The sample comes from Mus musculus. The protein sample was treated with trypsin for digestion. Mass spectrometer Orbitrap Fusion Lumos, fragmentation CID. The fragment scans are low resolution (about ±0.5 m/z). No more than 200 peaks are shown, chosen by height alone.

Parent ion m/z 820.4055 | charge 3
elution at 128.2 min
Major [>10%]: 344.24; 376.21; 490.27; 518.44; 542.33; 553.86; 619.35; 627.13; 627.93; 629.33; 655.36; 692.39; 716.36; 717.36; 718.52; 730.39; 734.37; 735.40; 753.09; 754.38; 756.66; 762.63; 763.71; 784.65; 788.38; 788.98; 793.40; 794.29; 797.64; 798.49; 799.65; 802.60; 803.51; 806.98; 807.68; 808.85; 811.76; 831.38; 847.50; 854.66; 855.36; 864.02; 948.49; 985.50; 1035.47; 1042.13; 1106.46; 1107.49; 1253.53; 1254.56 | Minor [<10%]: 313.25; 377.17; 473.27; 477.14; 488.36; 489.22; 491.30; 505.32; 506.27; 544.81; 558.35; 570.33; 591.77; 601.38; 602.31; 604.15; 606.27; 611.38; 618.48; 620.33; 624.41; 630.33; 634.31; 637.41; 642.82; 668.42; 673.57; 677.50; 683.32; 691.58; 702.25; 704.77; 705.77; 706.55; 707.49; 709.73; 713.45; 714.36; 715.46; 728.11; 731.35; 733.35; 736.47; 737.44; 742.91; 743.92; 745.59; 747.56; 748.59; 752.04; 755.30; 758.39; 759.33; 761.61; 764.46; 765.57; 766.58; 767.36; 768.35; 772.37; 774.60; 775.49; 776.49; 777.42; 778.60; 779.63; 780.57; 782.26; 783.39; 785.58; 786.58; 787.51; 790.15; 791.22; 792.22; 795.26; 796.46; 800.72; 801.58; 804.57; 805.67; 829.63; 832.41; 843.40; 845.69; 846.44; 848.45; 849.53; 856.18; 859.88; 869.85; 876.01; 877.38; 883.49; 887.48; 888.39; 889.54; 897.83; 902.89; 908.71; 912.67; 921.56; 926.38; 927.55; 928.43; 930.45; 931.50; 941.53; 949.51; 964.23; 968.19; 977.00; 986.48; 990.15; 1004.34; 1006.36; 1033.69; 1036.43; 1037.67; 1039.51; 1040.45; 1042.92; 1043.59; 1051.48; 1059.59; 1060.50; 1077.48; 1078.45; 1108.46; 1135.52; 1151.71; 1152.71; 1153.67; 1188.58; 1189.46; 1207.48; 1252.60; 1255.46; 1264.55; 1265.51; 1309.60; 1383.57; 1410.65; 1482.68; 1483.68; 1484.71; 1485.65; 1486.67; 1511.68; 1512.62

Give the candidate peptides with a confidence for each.
* [+229.1629]-AQEATTGM[+15.9949]AFEETIDENK[+229.1629] (confidence 99%)

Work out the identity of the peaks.
y(1) +K[+229.1629]	376.21
y(2) +N	490.27
y(3) +E	619.35
y(4) +D	734.37
y(5) +I	847.50
y(6) +T	948.49
y(7) +E	1077.48
b(3) +[+229.1629]-AQE	558.35
b(4) +A	629.33
b(5) +T	730.39
b(6) +T	831.38
b(8) +GM[+15.9949]	1035.47
b(9) +A	1106.46
b(9) 2+	553.86
b(10) +F	1253.53
b(12) +EE	1511.68
b(12) 2+	756.66
b(13) 2+ +T	806.98
b(16) 2+ +IDE	985.50
y(4)-H2O	716.36
y(4)-NH3	717.36
y(8)-H2O	1188.58
b(14)-H2O 2+	854.66
y(1) isotope	377.17
y(2) isotope	491.30
y(3) isotope	620.33
b(4) isotope	630.33
y(4)-NH3 isotope	718.52
b(5) isotope	731.35
y(4) isotope	735.40
b(6) isotope	832.41
y(5) isotope	848.45
y(6) isotope	949.51
b(8) isotope	1036.43
y(7) isotope	1078.45
b(10) isotope	1254.56
b(12) isotope	1512.62